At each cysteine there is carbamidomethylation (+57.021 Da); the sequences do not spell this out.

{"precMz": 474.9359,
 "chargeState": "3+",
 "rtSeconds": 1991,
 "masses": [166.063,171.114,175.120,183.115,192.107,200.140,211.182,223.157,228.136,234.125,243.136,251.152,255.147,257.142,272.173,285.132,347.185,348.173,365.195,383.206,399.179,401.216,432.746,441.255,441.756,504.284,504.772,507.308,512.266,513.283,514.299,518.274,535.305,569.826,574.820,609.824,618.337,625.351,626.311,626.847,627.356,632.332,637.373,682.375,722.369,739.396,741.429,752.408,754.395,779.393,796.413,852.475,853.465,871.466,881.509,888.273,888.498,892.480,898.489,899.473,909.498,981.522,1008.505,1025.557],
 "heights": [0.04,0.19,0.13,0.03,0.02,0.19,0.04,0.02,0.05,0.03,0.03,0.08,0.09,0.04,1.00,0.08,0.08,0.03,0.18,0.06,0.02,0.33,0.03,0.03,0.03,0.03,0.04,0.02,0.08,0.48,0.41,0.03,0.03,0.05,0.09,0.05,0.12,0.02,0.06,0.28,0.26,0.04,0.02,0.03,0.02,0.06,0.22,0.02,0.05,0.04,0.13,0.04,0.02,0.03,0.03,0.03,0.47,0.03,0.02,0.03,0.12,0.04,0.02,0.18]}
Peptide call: GLNIHFNLIEPR
Match confidence: 0.99
Formula: C65H103N19O17 | Calculated monoisotopic mass: 1421.7779 Da | Mass error: +5.6 ppm | Intensity explained: 79% | Bond coverage: 10 of 11 | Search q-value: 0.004 | Precursor neutral mass: 1421.786 Da | Cleavage: one end was not made by the enzyme | Stretches of unproven order: G1-L2
Labelled peaks: b(2)+ = 171.11; y(1)+ = 175.12; y(3)-H2O++ = 192.11; int. LN-CO = 200.14; int. IH-CO = 223.16; int. LN = 228.14; int. IE = 243.14; int. IH = 251.15; y(2)-NH3+ = 255.15; y(2)+ = 272.17; int. NIH = 365.20; y(3)-H2O+ = 383.21; int. HFN = 399.18; y(3)+ = 401.22; y(8)-NH3++ = 504.77; a(5)+ = 507.31; int. NIHF = 512.27; y(8)++ = 513.28; y(4)+ = 514.30; b(5)-NH3+ = 518.27; b(5)+ = 535.31; y(9)++ = 569.83; y(10)-NH3++ = 618.34; y(10)++ = 626.85; b(6)+ = 682.38; y(6)+ = 741.43; b(7)-NH3+ = 779.39; b(7)+ = 796.41; y(7)-NH3+ = 871.47; a(8)+ = 881.51; y(7)+ = 888.50; b(8)-NH3+ = 892.48; b(8)+ = 909.50; y(8)+ = 1025.56

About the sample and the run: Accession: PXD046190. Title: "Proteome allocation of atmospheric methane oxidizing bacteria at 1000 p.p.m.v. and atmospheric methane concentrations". Species in the dataset: Methylocystis rosea SV97 and Methylocapsa palsarum. Proteolysis was carried out with trypsin. The instrument in this experiment was Orbitrap Exploris 480; ions were fragmented by HCD.